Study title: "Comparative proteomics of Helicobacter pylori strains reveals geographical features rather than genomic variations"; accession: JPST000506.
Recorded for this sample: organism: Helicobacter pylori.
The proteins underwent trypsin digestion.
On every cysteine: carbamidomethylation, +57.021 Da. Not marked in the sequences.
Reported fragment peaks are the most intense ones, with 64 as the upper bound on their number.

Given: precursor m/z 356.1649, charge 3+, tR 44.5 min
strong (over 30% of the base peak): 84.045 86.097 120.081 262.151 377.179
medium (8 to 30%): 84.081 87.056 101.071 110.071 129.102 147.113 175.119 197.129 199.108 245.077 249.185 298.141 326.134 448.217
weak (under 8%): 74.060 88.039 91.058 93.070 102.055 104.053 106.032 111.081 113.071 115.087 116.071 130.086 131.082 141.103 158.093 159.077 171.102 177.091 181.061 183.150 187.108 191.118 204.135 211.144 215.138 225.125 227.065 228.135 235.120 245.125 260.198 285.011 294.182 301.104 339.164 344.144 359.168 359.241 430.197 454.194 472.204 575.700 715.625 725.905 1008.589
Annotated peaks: y1 +R at 175.119; y2 +S at 262.151; y3 +D at 377.179; y4 +A at 448.217; b2 +ED at 245.077; b3 +V at 344.144; b4 +Q at 472.204; y1-NH3 at 158.093; y2-NH3 at 245.125; y3-H2O at 359.168; b2-H2O at 227.065; b3-H2O at 326.134; b4-H2O at 454.194; a1 at 102.055; internal VQ at 228.135; imm(E-H2O) at 84.045; imm(D) at 88.039; imm(Q) at 101.071; imm(F) at 120.081
Proposed sequence: EDVQFADSR
ID confidence: very high
Other possibilities: n/a
Elemental formula: C44H67N13O18
Cleavages seen: 7 of 8
Protein match: Urease subunit beta (ureB, P69996)
Species: Helicobacter pylori
Precursor neutral mass: 1065.473 Da
Order not shown by the fragments: E1-D2